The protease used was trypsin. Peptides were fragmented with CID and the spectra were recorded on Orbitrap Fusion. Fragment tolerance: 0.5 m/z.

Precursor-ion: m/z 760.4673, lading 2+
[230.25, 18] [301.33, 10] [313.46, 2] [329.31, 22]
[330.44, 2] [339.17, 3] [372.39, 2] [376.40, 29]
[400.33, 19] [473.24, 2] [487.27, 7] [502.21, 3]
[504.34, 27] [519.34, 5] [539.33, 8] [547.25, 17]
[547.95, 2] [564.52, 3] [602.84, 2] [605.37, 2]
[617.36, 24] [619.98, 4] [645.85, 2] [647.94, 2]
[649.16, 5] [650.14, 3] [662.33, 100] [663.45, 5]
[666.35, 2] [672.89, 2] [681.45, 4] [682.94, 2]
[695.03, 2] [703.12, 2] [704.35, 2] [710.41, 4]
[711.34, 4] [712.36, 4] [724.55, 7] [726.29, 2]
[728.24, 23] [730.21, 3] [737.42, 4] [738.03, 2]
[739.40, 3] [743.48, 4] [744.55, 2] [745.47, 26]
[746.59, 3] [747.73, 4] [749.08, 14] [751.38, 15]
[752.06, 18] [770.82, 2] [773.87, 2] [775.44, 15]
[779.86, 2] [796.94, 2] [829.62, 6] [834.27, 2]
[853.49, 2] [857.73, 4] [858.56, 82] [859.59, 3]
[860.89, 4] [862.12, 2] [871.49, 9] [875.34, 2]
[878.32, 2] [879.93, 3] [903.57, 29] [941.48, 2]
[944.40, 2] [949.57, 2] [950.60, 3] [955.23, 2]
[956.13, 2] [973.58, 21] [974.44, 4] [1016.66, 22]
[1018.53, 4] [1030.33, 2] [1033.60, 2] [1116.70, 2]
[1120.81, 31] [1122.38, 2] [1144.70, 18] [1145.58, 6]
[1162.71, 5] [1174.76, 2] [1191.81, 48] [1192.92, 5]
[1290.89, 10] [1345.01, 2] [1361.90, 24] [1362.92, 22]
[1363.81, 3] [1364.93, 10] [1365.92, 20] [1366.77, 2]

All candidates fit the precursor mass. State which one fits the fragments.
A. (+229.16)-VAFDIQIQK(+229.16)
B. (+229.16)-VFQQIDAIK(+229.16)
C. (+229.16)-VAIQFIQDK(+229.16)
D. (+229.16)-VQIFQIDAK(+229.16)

A
Number of matched b and y ions: 17 for A, 4 for B, 8 for C and 5 for D.

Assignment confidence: confident
Fragment ions: 301.33 a1; 329.31 b1; 372.39 a2; 376.40 y1; 400.33 b2; 504.34 y2; 519.34 a3; 547.25 b3; 617.36 y3; 662.33 b4; 663.45 b4 isotope; 745.47 y4; 746.59 y4 isotope; 751.38 prec-H2O²⁺; 775.44 b5; 858.56 y5; 859.59 y5 isotope; 903.57 b6; 973.58 y6; 974.44 y6 isotope; 1016.66 b7; 1120.81 y7; 1144.70 b8; 1145.58 b8 isotope; 1174.76 y8-NH3; 1191.81 y8; 1192.92 y8 isotope